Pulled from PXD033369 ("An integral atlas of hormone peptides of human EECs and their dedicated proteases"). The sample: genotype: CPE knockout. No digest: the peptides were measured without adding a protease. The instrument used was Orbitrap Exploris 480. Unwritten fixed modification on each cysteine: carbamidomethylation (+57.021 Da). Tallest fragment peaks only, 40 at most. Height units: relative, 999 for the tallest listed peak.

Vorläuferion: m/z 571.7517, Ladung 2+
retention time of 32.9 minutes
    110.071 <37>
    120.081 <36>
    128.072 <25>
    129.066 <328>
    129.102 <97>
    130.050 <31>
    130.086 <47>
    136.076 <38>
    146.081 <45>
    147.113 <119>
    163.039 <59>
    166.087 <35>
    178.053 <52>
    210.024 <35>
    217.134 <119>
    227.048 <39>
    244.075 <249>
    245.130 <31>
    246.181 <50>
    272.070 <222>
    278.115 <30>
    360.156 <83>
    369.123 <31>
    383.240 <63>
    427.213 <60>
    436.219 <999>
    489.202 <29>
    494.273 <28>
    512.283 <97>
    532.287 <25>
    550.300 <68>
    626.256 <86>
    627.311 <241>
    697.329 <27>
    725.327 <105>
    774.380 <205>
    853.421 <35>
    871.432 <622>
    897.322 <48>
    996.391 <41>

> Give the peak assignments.
m/z 147.113: y1
m/z 246.181: y2
m/z 383.240: y3
m/z 512.283: y4
m/z 627.311: y5
m/z 774.380: y6
m/z 871.432: y7
m/z 436.219: y7^2
m/z 272.070: b2
m/z 369.123: b3
m/z 897.322: b7
m/z 996.391: b8
m/z 129.102: y1-H2O
m/z 130.086: y1-NH3
m/z 494.273: y4-H2O
m/z 853.421: y7-H2O
m/z 427.213: y7-H2O^2
m/z 244.075: a2
m/z 217.134: PF-CO internal
m/z 245.130: PF internal
m/z 360.156: PFD internal
m/z 489.202: PFDE internal
m/z 626.256: PFDEH internal
m/z 725.327: PFDEHV internal
m/z 110.071: immonium H
m/z 120.081: immonium F

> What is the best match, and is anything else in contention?
(pyro)-QCPFDEHVK
Match probability: 0.99

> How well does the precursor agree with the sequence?
The calculated m/z comes out at 571.7504, for an error of +2.3 ppm.